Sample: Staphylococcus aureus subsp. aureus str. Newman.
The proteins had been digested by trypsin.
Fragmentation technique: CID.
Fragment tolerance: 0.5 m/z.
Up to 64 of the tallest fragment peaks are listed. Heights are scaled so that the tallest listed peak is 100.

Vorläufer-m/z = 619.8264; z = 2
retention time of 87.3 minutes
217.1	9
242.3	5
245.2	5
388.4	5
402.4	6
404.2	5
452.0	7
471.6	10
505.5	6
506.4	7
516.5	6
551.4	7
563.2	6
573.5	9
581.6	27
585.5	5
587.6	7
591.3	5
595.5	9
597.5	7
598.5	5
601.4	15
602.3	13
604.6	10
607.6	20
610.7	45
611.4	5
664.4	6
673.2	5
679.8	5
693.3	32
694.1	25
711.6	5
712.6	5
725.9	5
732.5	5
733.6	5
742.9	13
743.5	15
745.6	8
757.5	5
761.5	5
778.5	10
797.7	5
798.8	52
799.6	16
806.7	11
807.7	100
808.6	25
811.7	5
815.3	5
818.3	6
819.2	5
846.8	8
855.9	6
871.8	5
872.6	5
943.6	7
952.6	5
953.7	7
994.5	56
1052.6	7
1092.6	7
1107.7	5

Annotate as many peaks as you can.
404.2: y4+ | 551.4: y5+ | 664.4: y6+ | 778.5: y7+ | 994.5: y9+ | 1107.7: y10+ | 245.2: b2+ | 1092.6: b10+ | 818.3: b7-NH3+ | 217.1: a2+ | 610.7: precursor-H2O++

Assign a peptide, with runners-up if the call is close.
1. MLSENLFSAVK - 99%

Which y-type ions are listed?
y4, y5, y6, y7, y9 and y10.

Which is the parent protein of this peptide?
Alpha-acetolactate decarboxylase (alsD, A0A0H3K9X8), residues 107 to 117 (shared; other genes: 1).

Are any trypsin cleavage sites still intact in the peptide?
Zero missed sites.